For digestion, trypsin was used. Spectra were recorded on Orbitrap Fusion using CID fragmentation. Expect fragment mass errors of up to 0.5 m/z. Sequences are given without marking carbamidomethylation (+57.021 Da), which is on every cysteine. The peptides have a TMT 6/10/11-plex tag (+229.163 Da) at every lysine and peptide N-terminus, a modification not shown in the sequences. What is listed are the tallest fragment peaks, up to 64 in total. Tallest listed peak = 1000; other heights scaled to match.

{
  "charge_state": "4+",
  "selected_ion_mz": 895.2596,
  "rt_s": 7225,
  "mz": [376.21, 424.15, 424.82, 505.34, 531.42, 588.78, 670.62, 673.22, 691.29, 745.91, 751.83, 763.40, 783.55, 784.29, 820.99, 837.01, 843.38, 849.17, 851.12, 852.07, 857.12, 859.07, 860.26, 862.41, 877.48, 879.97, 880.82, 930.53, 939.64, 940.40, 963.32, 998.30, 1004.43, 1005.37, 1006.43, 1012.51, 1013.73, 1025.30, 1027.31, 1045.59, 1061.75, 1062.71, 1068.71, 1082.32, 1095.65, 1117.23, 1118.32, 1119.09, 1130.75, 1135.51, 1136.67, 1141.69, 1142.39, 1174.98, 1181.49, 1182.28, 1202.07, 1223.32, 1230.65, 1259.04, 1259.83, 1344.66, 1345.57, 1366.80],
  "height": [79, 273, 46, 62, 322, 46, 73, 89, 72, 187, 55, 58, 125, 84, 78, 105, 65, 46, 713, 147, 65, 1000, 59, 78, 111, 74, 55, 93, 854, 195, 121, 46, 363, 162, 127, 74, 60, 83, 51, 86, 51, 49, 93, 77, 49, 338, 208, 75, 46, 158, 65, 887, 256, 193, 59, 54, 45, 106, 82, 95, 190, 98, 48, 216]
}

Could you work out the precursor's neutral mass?
Computed: 3577.009 Da. Method: (m/z − 1.00728) × 4.

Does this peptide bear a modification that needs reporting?
No reportable modification.

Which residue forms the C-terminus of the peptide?
Lysine, symbol K.

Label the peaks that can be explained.
y19 3+ = 859.07, y15 2+ = 939.64, b11 2+ = 851.12, b7 = 1004.43, y7 2+ = 531.42, y5 2+ = 424.15, y17 2+ = 1174.98, y16 3+ = 745.91, b7 isotope = 1005.37, y17 3+ = 783.55, b22 3+ or y22-H2O 3+ = 963.32, b19 2+ = 1259.04, y15-H2O 2+ = 930.53, b4 = 673.22, y24 3+ = 1045.59, b24 3+ = 1025.30, b9 = 1230.65, y1 = 376.21, y13 2+ = 862.41, y4 = 691.29, y2 = 505.34, y11 2+ = 763.40, y7 = 1061.75, b15 2+ = 1027.31, b16 2+ = 1095.65

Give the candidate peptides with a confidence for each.
SQVETDDLILKPGVVHVIDVDRGEEK (99%)

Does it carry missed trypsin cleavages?
1 left uncut: after R22.